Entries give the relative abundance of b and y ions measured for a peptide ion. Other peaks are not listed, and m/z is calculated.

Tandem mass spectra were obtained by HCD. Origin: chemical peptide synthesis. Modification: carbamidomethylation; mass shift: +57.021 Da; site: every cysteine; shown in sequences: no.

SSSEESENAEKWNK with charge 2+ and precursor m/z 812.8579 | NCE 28
[147.1128, 23] [y1] [175.0713, 13] [b2] [261.1557, 48] [y2] [262.1034, 5] [b3] [391.1460, 20] [b4] [447.2350, 59] [y3] [520.1885, 20] [b5] [553.2673, 10] [y9++]
[575.3300, 48] [y4] [607.2206, 8] [b6] [617.7886, 22] [y10++] [682.3099, 26] [y11++] [704.3726, 23] [y5] [725.8259, 100] [y12++] [736.2632, 9] [b7] [739.8051, 9] [b13++]
[769.3419, 22] [y13++] [775.4097, 24] [y6] [850.3061, 7] [b8] [889.4526, 49] [y7] [921.3432, 16] [b9] [1018.4952, 29] [y8] [1050.3859, 18] [b10] [1105.5272, 86] [y9]
[1178.4807, 10] [b11] [1234.5698, 40] [y10] [1363.6124, 14] [y11] [1364.5601, 34] [b12] [1450.6445, 11] [y12] [1478.6030, 24] [b13]

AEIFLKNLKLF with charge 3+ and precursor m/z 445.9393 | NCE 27
[166.0863, 13] [y1] [201.0870, 59] [b2] [279.1703, 24] [y2] [314.1711, 7] [b3] [381.7473, 6] [y6++] [407.2653, 9] [y3] [438.2893, 16] [y7++] [461.2395, 3] [b4]
[511.8235, 52] [y8++] [520.3494, 5] [y4] [568.3655, 100] [y9++] [585.8659, 2] [b10++] [632.8868, 34] [y10++] [634.3923, 11] [y5] [762.4872, 18] [y6] [875.5713, 18] [y7]
[929.5455, 1] [b8] [1022.6397, 9] [y8]

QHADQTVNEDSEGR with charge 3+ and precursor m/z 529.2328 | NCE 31
[175.1190, 2] [y1] [224.6112, 1] [y4++] [232.1404, 10] [y2] [266.1248, 2] [b2] [290.6273, 2] [b5++] [337.1619, 2] [b3] [341.1512, 6] [b6++] [361.1830, 5] [y3]
[390.6854, 1] [b7++] [403.6674, 4] [y7++] [448.2150, 27] [y4] [452.1888, 5] [b4] [503.7254, 2] [y9++] [512.2281, 1] [b9++] [563.2420, 35] [y5] [580.2474, 11] [b5]
[681.2951, 33] [b6] [692.2845, 22] [y6] [780.3635, 8] [b7] [806.3275, 100] [y7] [894.4064, 2] [b8] [905.3959, 4] [y8] [1006.4436, 1] [y9]

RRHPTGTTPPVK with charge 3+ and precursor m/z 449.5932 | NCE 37
[147.1128, 20] [y1] [313.2095, 5] [b2] [353.1988, 3] [b6++] [403.7226, 14] [b7++] [454.2465, 100] [b8++] [502.7729, 3] [b9++] [551.2993, 14] [b10++] [699.4036, 2] [y7]

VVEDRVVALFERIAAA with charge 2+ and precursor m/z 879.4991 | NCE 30
[161.0921, 3] [y2] [199.1441, 6] [b2] [232.1292, 2] [y3] [328.1867, 2] [b3] [491.2900, 2] [b9++] [501.3144, 20] [y5] [599.3148, 10] [b5] [630.3569, 4] [y6]
[658.3959, 100] [y12++] [698.3832, 5] [b6] [707.3961, 22] [b12++] [715.9094, 76] [y13++] [763.9381, 5] [b13++] [777.4254, 9] [y7] [780.4307, 4] [y14++] [797.4516, 7] [b7]
[799.4567, 8] [b14++] [834.9752, 18] [b15++] [868.4887, 5] [b8] [890.5094, 11] [y8] [961.5466, 11] [y9] [981.5728, 11] [b9] [1060.6150, 10] [y10] [1128.6411, 6] [b10]
[1159.6833, 12] [y11] [1257.6837, 10] [b11] [1413.7849, 3] [b12]

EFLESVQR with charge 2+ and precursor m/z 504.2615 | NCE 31
[175.1190, 14] [y1] [277.1183, 22] [b2] [303.1775, 15] [y2] [366.2060, 3] [y6++] [390.2024, 2] [b3] [402.2459, 16] [y3] [439.7402, 1] [y7++] [489.2780, 96] [y4]
[618.3206, 100] [y5] [731.4046, 66] [y6] [878.4730, 3] [y7]

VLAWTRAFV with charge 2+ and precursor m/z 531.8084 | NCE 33
[118.0863, 2] [y1] [213.1598, 38] [b2] [265.1547, 2] [y2] [284.1969, 6] [b3] [336.1918, 1] [y3] [364.2161, 1] [b6++] [390.2136, 1] [y6++] [399.7347, 1] [b7++]
[425.7321, 1] [y7++] [470.2762, 1] [b4] [473.2689, 1] [b8++] [482.2742, 1] [y8++] [492.2929, 4] [y4] [593.3406, 24] [y5] [727.4250, 2] [b6] [779.4199, 36] [y6]
[798.4621, 3] [b7] [850.4570, 100] [y7] [945.5305, 1] [b8] [963.5411, 13] [y8]

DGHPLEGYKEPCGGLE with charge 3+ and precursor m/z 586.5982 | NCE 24
[148.0604, 75] [y1] [261.1445, 15] [y2] [310.1146, 17] [b3] [520.2514, 3] [b5] [563.7618, 8] [b10++] [632.2708, 5] [y6] [649.2940, 8] [b6] [692.3035, 9] [b12++]
[720.8143, 12] [b13++] [749.3250, 100] [b14++] [805.8670, 92] [b15++] [869.3788, 15] [b8]

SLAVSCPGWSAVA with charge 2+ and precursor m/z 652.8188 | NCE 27
[189.1234, 82] [y2] [201.1234, 67] [b2] [272.1605, 100] [b3] [371.2289, 64] [b4] [458.2609, 26] [b5] [687.3461, 68] [y7] [772.3658, 14] [b8] [1045.4772, 17] [b10]
[1116.5143, 40] [b11]